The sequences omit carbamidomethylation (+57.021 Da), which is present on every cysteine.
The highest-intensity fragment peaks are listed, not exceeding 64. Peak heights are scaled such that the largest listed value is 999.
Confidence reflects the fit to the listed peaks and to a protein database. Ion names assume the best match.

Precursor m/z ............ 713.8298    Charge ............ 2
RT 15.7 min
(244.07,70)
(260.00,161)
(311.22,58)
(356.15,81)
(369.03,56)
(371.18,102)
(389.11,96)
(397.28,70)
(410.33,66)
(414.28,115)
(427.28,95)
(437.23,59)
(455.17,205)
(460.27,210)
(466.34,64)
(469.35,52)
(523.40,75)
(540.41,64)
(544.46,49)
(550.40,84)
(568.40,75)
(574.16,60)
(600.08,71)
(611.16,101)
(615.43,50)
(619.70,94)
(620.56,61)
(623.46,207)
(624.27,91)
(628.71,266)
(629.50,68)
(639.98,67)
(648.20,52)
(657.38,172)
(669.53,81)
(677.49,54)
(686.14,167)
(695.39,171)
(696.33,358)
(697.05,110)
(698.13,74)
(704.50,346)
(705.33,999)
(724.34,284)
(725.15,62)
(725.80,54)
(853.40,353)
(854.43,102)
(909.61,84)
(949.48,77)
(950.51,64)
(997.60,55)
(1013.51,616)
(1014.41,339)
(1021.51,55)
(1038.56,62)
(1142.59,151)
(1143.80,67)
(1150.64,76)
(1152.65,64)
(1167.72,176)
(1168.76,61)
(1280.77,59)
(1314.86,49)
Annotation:
  260.00 y2
  389.11 y3
  460.27 y4
  623.46 y5
  724.34 y6
  853.40 y7
  427.28 y7²⁺
  1013.51 y8
  1142.59 y9
  628.71 y10²⁺
  657.38 y11²⁺
  414.28 b4
  574.16 b5
  1038.56 b9
  1167.72 b10
  1280.77 b11
  371.18 y3-H2O
  397.28 b4-NH3
  686.14 b6-NH3
  949.48 b8-H2O
  1021.51 b9-NH3
  1150.64 b10-NH3
  704.50 prec-H2O²⁺
  624.27 y5 isotope
  725.15 y6 isotope
  854.43 y7 isotope
  1014.41 y8 isotope
  1168.76 b10 isotope
Interpretation: LGNECETYAEIK [0.99]
PTMs: only the fixed ones
Chemical formula: C60H95N15O23S
Mass error: +0.3 ppm
Share of listed intensity explained: 54%
Bond coverage: 11 of 11
Order not shown by the fragments: none

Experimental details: Proteins were digested with trypsin. Setup: Orbitrap Exploris 480, CID. MS2 resolution: low (0.5 m/z tolerance).